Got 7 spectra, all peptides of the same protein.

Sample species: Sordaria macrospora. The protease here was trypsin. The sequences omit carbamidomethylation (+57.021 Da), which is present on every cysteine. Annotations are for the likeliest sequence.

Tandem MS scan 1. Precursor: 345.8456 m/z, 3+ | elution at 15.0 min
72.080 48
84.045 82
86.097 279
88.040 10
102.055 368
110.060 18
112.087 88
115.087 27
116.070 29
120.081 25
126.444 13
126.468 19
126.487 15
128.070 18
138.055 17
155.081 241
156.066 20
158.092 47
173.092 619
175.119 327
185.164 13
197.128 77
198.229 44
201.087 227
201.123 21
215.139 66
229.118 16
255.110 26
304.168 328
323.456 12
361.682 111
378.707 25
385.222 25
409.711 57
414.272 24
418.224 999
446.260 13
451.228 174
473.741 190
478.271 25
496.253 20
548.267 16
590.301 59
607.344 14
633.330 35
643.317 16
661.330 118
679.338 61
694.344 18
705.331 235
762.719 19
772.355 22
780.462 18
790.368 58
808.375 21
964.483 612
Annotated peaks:
| m/z | ion |
|---|---|
| 175.119 | y1 |
| 451.228 | y3 |
| 304.168 | y4++ |
| 361.682 | y5++ |
| 418.224 | y6++ |
| 964.483 | y7 |
| 201.087 | b2 |
| 158.092 | y1-NH3 |
| 590.301 | y4-NH3 |
| 705.331 | y5-NH3 |
| 409.711 | y6-NH3++ |
| 473.741 | y7-H2O++ |
| 173.092 | a2 |
| 201.123 | internal-LD-CO |
| 229.118 | internal-LD |
| 385.222 | internal-LDR |
| 84.045 | immonium E-H2O |
| 86.097 | immonium L/I |
| 88.040 | immonium D |
| 102.055 | immonium E |
| 112.087 | immonium R-NH3 |
| 120.081 | immonium F |
Top candidate: AELDRFER
P(correct): 99%
Could also be: none found

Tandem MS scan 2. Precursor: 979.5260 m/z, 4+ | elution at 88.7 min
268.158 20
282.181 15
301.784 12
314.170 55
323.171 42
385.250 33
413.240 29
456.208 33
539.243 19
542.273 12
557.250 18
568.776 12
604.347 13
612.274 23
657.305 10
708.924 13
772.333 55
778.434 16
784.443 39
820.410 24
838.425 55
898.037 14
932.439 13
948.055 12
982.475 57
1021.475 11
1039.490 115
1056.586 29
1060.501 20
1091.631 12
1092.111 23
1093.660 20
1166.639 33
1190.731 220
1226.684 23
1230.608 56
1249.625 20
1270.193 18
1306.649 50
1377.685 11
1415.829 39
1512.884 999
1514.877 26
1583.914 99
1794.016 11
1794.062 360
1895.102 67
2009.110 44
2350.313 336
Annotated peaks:
| m/z | ion |
|---|---|
| 385.250 | y3 |
| 1093.660 | y9 |
| 1190.731 | y10 |
| 1415.829 | y12 |
| 1512.884 | y13 |
| 1583.914 | y14 |
| 1794.062 | y16 |
| 1895.102 | y17 |
| 948.055 | y17++ |
| 2350.313 | y22 |
| 314.170 | b3 |
| 413.240 | b4 |
| 542.273 | b5 |
| 657.305 | b6 |
| 772.333 | b7 |
| 982.475 | b9 |
| 1039.490 | b10 |
| 1249.625 | b12 |
| 1306.649 | b13 |
| 1377.685 | b14 |
| 1166.639 | y22-H2O++ |
| 1021.475 | b10-H2O |
| 282.181 | internal-PLA |
| 323.171 | internal-PPQ |
| 456.208 | internal-PAATD |
| 557.250 | internal-PAATDT |
| 604.347 | internal-PLAPPQ |
Top candidate: LEAVEDDPLGPLGASTPAATDTPLAPPQPPLKEQLPLR
P(correct): 99%
Could also be: none found

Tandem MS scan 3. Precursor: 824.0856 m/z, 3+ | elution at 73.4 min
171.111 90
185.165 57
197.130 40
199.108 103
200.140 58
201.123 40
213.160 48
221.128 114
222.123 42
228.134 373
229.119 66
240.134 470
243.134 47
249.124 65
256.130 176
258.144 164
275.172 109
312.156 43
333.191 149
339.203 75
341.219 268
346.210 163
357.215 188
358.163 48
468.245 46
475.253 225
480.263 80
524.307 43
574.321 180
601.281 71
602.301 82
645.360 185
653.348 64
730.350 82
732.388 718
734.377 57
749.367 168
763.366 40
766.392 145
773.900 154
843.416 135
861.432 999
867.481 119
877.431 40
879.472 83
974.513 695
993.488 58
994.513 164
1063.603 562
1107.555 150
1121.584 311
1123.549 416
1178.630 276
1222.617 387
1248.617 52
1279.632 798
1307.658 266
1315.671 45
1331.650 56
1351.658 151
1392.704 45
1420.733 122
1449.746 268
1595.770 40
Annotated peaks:
| m/z | ion |
|---|---|
| 275.172 | y2 |
| 346.210 | y3 |
| 475.253 | y4 |
| 574.321 | y5 |
| 645.360 | y6 |
| 732.388 | y7 |
| 861.432 | y8 |
| 974.513 | y9 |
| 1121.584 | y10 |
| 1222.617 | y11 |
| 1351.658 | y12 |
| 258.144 | b2 |
| 357.215 | b3 |
| 601.281 | b5 |
| 1248.617 | b11 |
| 843.416 | y8-H2O |
| 240.134 | b2-H2O |
| 339.203 | b3-H2O |
| 468.245 | b4-H2O |
| 730.350 | b6-H2O |
| 1331.650 | b12-H2O |
| 171.111 | internal-AV |
| 201.123 | internal-VE-CO |
| 221.128 | internal-TF-CO |
| 229.119 | internal-VE |
| 243.134 | internal-LE |
| 249.124 | internal-TF |
Top candidate: EKVEDFKSGVETFLESAVEAQK
P(correct): 99%
Could also be: none found
Further peaks fit a co-eluting peptide: LNLEDPVTIEYITK (2+), giving b2 228.134, b3 341.219, y4 524.307, y5 653.348, y7 867.481, y9 1063.603, y10 1178.630

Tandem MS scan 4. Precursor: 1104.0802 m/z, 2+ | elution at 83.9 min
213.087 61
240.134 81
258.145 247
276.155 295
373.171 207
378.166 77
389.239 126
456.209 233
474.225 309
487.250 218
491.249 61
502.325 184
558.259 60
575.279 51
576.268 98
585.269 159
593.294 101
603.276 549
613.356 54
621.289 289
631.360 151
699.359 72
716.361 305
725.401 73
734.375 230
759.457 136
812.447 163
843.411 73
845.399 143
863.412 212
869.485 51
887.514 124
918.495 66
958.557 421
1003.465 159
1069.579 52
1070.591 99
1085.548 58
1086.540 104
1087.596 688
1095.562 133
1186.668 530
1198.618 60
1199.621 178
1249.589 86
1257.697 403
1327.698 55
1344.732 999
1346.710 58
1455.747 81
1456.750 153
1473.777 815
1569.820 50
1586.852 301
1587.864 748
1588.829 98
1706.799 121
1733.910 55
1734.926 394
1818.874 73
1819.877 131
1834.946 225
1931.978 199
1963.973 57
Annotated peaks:
| m/z | ion |
|---|---|
| 276.155 | y2 |
| 389.239 | y3 |
| 502.325 | y4 |
| 631.360 | y5 |
| 759.457 | y6 |
| 887.514 | y7 |
| 958.557 | y8 |
| 1087.596 | y9 |
| 1186.668 | y10 |
| 1257.697 | y11 |
| 1344.732 | y12 |
| 1473.777 | y13 |
| 1586.852 | y14 |
| 1733.910 | y15 |
| 1834.946 | y16 |
| 373.171 | b4 |
| 474.225 | b5 |
| 621.289 | b6 |
| 734.375 | b7 |
| 863.412 | b8 |
| 1249.589 | b12 |
| 1931.978 | b18 |
| 258.145 | y2-H2O |
| 613.356 | y5-H2O |
| 1069.579 | y9-H2O |
| 1070.591 | y9-NH3 |
| 1327.698 | y12-NH3 |
| 1455.747 | y13-H2O |
| 1456.750 | y13-NH3 |
| 1569.820 | y14-NH3 |
| 456.209 | b5-H2O |
| 603.276 | b6-H2O |
| 716.361 | b7-H2O |
| 845.399 | b8-H2O |
| 1003.465 | b10-H2O |
| 593.294 | a6 |
| 1095.562 | precursor-NH3++ |
| 378.166 | internal-ETF |
| 491.249 | internal-ETFL |
Top candidate: SGVETFLESAVEAQKELIEK
P(correct): 99%
Could also be: none found

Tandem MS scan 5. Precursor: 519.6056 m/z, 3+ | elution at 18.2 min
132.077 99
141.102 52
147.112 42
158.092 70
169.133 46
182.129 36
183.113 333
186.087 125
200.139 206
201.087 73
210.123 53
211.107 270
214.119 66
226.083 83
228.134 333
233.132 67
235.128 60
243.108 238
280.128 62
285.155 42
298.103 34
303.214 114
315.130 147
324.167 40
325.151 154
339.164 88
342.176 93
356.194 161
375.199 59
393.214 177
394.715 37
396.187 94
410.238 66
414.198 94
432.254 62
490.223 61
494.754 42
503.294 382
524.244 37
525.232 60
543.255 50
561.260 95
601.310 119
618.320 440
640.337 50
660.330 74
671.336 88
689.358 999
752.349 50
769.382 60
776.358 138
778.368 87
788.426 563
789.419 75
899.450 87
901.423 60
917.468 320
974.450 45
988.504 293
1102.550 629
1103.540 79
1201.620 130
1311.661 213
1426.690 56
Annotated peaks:
| m/z | ion |
|---|---|
| 147.112 | y1 |
| 303.214 | y2 |
| 432.254 | y3 |
| 503.294 | y4 |
| 618.320 | y5 |
| 689.358 | y6 |
| 788.426 | y7 |
| 394.715 | y7++ |
| 917.468 | y8 |
| 988.504 | y9 |
| 494.754 | y9++ |
| 1102.550 | y10 |
| 1201.620 | y11 |
| 601.310 | y11++ |
| 228.134 | b2 |
| 356.194 | b3 |
| 640.337 | b6 |
| 769.382 | b7 |
| 671.336 | y6-H2O |
| 899.450 | y8-H2O |
| 1311.661 | y12-H2O |
| 1426.690 | y13-NH3 |
| 210.123 | b2-H2O |
| 211.107 | b2-NH3 |
| 339.164 | b3-NH3 |
| 752.349 | b7-NH3 |
| 200.139 | a2 |
| 158.092 | internal-NA-CO |
| 186.087 | internal-NA |
| 201.087 | internal-AE |
| 214.119 | internal-VN |
| 243.108 | internal-NQ |
| 285.155 | internal-VNA |
| 315.130 | internal-NAE |
| 342.176 | internal-NQV |
| 414.198 | internal-VNAE |
Top candidate: LNQVNAEVADAERK
P(correct): 99%
Could also be: none found

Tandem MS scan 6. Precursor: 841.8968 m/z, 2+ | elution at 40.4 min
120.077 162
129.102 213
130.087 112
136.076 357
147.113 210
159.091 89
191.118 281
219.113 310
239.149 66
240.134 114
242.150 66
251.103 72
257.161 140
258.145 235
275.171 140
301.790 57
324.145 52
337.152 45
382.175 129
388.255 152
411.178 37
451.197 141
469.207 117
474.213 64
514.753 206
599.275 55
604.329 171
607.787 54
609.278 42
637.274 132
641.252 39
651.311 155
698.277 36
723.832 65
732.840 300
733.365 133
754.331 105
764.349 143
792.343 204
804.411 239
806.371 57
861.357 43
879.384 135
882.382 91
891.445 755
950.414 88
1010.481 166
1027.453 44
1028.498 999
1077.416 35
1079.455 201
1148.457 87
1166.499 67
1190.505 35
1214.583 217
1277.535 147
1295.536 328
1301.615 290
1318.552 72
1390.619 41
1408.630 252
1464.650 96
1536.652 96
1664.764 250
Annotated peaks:
| m/z | ion |
|---|---|
| 147.113 | y1 |
| 275.171 | y2 |
| 388.255 | y3 |
| 604.329 | y5 |
| 733.365 | y6 |
| 804.411 | y7 |
| 891.445 | y8 |
| 1028.498 | y9 |
| 514.753 | y9++ |
| 1214.583 | y10 |
| 607.787 | y10++ |
| 1301.615 | y11 |
| 651.311 | y11++ |
| 1464.650 | y12 |
| 732.840 | y12++ |
| 806.371 | y13++ |
| 219.113 | b2 |
| 382.175 | b3 |
| 469.207 | b4 |
| 792.343 | b6 |
| 879.384 | b7 |
| 950.414 | b8 |
| 1079.455 | b9 |
| 1166.499 | b10 |
| 1295.536 | b11 |
| 1408.630 | b12 |
| 1536.652 | b13 |
| 129.102 | y1-H2O |
| 130.087 | y1-NH3 |
| 257.161 | y2-H2O |
| 258.145 | y2-NH3 |
| 1010.481 | y9-H2O |
| 599.275 | y10-NH3++ |
| 723.832 | y12-H2O++ |
| 451.197 | b4-H2O |
| 637.274 | b5-H2O |
| 861.357 | b7-H2O |
| 1148.457 | b10-H2O |
| 1277.535 | b11-H2O |
| 1390.619 | b12-H2O |
| 191.118 | a2 |
| 764.349 | a6 |
| 242.150 | internal-LQ |
| 251.103 | internal-YS |
| 324.145 | internal-WH |
| 411.178 | internal-SWH |
| 136.076 | immonium Y |
| 159.091 | immonium W |
Top candidate: AFYSWHSAESELQK
P(correct): 99%
Could also be: none found

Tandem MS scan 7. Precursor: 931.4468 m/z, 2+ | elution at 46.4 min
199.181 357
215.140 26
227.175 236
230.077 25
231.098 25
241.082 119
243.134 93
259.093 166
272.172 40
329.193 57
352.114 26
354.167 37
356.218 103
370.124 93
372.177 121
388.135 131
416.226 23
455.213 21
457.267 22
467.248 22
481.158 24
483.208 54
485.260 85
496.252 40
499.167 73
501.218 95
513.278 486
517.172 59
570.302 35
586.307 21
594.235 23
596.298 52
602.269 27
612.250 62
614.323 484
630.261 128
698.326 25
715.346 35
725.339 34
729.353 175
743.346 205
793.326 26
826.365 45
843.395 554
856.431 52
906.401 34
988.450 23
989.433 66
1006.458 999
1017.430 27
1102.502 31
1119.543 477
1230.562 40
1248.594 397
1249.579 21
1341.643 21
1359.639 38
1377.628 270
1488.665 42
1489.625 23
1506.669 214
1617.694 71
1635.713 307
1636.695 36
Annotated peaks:
| m/z | ion |
|---|---|
| 272.172 | y2 |
| 329.193 | y3 |
| 416.226 | y4 |
| 513.278 | y5 |
| 614.323 | y6 |
| 729.353 | y7 |
| 843.395 | y8 |
| 1006.458 | y9 |
| 1119.543 | y10 |
| 1248.594 | y11 |
| 1377.628 | y12 |
| 1506.669 | y13 |
| 1635.713 | y14 |
| 227.175 | b2 |
| 356.218 | b3 |
| 485.260 | b4 |
| 743.346 | b6 |
| 856.431 | b7 |
| 496.252 | y5-NH3 |
| 826.365 | y8-NH3 |
| 988.450 | y9-H2O |
| 989.433 | y9-NH3 |
| 1488.665 | y13-H2O |
| 1617.694 | y14-H2O |
| 467.248 | b4-H2O |
| 596.298 | b5-H2O |
| 725.339 | b6-H2O |
| 1230.562 | b10-H2O |
| 199.181 | a2 |
| 457.267 | a4 |
| 715.346 | a6 |
| 215.140 | internal-IE-CO |
| 230.077 | internal-ND |
| 231.098 | internal-EE-CO |
| 241.082 | internal-EE-H2O |
| 243.134 | internal-IE |
| 259.093 | internal-EE |
| 354.167 | internal-IEE-H2O |
| 370.124 | internal-EEE-H2O |
| 372.177 | internal-IEE |
| 388.135 | internal-EEE |
| 501.218 | internal-IEEE |
Top candidate: IIEEEELYNDTPSGPR
P(correct): 99%
Could also be: none found

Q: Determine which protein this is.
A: PX domain-containing protein (SMACR_04449, A0A8S8ZUJ2).

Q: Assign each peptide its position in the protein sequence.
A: LEAVEDDPLGPLGASTPAATDTPLAPPQPPLKEQLPLR (72-109), IIEEEELYNDTPSGPR (134-149), AFYSWHSAESELQK (442-455), LNQVNAEVADAERK (474-487), AELDRFER (504-511), EKVEDFKSGVETFLESAVEAQK (512-533), SGVETFLESAVEAQKELIEK (519-538).

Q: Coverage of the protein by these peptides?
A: The covered part amounts to 117 of 584 residues (20%).